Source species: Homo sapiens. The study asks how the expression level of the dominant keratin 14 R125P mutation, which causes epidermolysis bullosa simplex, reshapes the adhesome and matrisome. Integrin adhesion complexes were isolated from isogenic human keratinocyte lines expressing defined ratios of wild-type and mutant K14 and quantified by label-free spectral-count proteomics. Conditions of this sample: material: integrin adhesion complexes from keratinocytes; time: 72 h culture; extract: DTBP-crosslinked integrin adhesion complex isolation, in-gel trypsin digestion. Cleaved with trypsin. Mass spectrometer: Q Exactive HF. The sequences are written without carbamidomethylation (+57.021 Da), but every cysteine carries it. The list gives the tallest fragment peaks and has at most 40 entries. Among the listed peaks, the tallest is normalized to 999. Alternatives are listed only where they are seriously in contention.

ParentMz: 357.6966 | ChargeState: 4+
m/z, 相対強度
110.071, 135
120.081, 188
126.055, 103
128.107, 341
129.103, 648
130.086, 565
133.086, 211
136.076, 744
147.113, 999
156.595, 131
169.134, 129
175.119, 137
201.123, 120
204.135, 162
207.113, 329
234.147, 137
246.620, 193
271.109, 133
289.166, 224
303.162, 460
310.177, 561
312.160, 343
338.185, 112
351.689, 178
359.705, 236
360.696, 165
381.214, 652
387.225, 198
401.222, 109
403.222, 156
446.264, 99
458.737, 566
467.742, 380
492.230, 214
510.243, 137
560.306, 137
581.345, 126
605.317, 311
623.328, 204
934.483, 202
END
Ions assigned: y1 +K = 147.11; y2 +Y = 310.18; y3 +A = 381.21; b4 = 510.24; b5 +L = 623.33; b6^2 +P = 360.70; b8 +VD = 934.48; b8^2 = 467.74; b8^3 = 312.16; y1-18 = 129.10; y1-17 = 130.09; b4-18 = 492.23; b4-18^2 = 246.62; b5-18 = 605.32; b5-18^2 = 303.16; b6-18^2 = 351.69; b7-18^2 = 401.22; b8-18^2 = 458.74; Imm-H = 110.07; Imm-Y = 136.08
First choice: ESHRLPVDIAYK
Confidence: near certain, 99%
Elemental formula: C64H102N18O19; Monoisotopic mass: 1426.7569 Da; Share of listed intensity explained: 69%; Bonds covered: 7 of 11; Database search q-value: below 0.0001; Organism: Homo sapiens; Observed mass: 1426.757 Da